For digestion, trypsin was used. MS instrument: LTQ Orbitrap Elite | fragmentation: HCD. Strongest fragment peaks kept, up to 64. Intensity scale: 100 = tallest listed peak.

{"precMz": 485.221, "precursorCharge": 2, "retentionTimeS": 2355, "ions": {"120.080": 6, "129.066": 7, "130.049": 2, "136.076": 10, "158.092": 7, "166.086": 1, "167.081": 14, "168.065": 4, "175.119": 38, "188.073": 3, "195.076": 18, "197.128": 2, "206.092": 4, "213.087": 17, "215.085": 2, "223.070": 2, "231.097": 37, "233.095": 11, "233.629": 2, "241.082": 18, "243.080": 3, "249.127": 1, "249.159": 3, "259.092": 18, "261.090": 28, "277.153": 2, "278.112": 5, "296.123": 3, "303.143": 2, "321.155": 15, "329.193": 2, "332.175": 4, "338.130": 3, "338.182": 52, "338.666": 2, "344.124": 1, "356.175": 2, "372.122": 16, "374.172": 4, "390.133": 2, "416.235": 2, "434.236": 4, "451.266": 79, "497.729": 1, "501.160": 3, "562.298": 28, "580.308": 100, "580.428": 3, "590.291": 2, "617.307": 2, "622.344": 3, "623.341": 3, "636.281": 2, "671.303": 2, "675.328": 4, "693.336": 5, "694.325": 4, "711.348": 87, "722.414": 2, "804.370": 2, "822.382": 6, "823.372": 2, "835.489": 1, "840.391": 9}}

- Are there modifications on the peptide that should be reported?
  No reportable modification.

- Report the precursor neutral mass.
  968.427 Da, obtained as 2 × (m/z − 1.00728).

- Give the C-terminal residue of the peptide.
  R (arginine).

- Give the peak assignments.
  immonium Y = 136.076, y1-NH3 = 158.092, y1 = 175.119, a2 = 231.097, internal EM-CO = 233.095, b2-H2O = 241.082, internal EM-H2O = 243.080, internal LY-CO = 249.159, b2 = 259.092, internal EM = 261.090, internal LY = 277.153, y2-NH3 = 321.155, y2 = 338.182, y5(2+) = 356.175, b3-H2O = 372.122, internal MEL = 374.172, b3 = 390.133, y3-NH3 = 434.236, y3 = 451.266, b4-H2O = 501.160, y4-H2O = 562.298, y4 = 580.308, y5-H2O = 693.336, y5-NH3 = 694.325, y5 = 711.348, y6-H2O = 822.382, y6-NH3 = 823.372, y6 = 840.391

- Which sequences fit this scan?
  EEMELYR
Match probability: 0.99

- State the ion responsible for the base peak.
  That peak, m/z 580.308, is y4: the last 4 residues (ELYR), charge 1+.

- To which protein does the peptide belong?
  Apolipoprotein A-I (APOA1, P02647), residues 134 to 140.

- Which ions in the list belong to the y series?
  y1, y2, y3, y4, y5 and y6.

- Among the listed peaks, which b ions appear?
  b2 and b3.